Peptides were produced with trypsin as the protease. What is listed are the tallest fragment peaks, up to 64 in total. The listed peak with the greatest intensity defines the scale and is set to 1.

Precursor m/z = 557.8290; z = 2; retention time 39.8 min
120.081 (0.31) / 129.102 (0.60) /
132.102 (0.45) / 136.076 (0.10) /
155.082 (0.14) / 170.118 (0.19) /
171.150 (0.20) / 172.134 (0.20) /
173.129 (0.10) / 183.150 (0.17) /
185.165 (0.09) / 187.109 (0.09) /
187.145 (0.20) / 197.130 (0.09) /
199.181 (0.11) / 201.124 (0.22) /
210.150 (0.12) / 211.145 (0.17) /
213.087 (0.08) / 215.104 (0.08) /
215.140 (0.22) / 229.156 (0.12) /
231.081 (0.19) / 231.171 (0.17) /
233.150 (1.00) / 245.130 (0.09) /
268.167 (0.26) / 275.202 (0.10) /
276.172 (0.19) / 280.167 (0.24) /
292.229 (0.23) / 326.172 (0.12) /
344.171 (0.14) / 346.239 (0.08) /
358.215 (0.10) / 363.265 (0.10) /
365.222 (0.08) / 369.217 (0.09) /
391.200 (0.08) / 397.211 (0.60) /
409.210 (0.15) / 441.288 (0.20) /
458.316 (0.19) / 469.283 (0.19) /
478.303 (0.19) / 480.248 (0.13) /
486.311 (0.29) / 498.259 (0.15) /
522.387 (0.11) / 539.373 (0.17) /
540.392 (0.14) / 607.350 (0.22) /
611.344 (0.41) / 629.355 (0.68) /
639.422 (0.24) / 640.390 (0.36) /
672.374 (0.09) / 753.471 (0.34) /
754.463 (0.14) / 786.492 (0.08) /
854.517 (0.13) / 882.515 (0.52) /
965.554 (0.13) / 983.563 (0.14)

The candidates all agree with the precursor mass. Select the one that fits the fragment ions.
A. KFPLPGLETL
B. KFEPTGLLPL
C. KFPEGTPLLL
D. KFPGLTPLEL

(A)
Matched ions (b and y): 9 for A, 4 for B, 3 for C and 4 for D.

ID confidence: 0.99
Identified fragments: imm. F 120.08, y1 132.10, y2-H2O 215.14, y2 233.15, int LPG 268.17, b2 276.17, int FPL 358.22, int PLPG 365.22, int PGLE 397.21, a4 458.32, b4-NH3 469.28, int PLPGL 478.30, b4 486.31, int PGLET 498.26, int PLPGLE 607.35, y6-H2O 611.34, y6 629.36, b6 640.39, b7 753.47, a8 854.52, b8 882.52, b9-H2O 965.55, b9 983.56